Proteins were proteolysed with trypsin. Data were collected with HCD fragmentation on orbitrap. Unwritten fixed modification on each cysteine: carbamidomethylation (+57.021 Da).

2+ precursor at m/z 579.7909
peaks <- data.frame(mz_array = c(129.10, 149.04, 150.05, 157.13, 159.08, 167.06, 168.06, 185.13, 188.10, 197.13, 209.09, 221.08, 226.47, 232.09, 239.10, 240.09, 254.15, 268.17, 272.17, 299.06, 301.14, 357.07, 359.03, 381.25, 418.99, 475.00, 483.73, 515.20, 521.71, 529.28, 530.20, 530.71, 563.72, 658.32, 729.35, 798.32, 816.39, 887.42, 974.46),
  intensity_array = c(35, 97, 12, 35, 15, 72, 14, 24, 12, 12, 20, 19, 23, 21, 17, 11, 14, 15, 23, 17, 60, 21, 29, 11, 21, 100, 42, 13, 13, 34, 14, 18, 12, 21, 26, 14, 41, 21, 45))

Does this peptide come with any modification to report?
Negative.

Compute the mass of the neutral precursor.
Evaluating 2 × (m/z − 1.00728) gives 1157.567 Da.

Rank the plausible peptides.
- ALSASAEGAEPR [very high]

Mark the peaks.
157.13: a2; 185.13: b2; 254.15: b3-H2O; 272.17: y2; 529.28: y5; 658.32: y6; 729.35: y7; 816.39: y8; 887.42: b10; 974.46: y10

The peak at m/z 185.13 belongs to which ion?
mz=185.13; ion=b2; description=the first 2 residues (AL), charge 1+

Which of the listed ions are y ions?
y2, y5, y6, y7, y8 and y10.